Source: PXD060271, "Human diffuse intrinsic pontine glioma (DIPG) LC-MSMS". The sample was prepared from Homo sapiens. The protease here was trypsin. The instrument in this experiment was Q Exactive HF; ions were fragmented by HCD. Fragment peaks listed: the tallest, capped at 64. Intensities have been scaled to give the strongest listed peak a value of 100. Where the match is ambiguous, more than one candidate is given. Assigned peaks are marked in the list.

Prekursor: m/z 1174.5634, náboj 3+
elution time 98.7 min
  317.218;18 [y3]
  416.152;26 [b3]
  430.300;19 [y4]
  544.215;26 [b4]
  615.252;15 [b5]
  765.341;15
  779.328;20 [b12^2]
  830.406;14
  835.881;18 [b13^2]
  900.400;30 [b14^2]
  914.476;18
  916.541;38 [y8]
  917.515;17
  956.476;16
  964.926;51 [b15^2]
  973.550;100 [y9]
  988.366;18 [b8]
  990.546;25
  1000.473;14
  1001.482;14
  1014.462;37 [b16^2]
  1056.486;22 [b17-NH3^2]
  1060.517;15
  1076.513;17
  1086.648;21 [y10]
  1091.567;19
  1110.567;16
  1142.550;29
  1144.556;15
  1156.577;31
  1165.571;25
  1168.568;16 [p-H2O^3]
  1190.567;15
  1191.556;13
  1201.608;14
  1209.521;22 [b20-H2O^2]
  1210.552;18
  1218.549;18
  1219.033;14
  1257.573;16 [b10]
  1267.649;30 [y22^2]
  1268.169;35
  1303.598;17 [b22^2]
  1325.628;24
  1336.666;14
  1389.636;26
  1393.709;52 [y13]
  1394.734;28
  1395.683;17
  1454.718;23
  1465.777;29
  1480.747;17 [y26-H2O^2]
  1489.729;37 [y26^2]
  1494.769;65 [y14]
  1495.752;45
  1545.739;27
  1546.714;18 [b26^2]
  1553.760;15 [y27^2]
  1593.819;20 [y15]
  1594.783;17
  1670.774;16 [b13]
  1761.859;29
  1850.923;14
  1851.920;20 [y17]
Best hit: YDHQAEEDLRNWIEEVTGM[+31.9898]SIGPNFQLGLK
Confidence: fairly confident
Modifications: dioxidation on M19
Chemical formula: C154H233N41O52S
Calculated mass: 3520.6569 Da
Precursor error: +3.3 ppm
Intensity explained: 53%
Species: Homo sapiens
Measured neutral mass: 3520.668 Da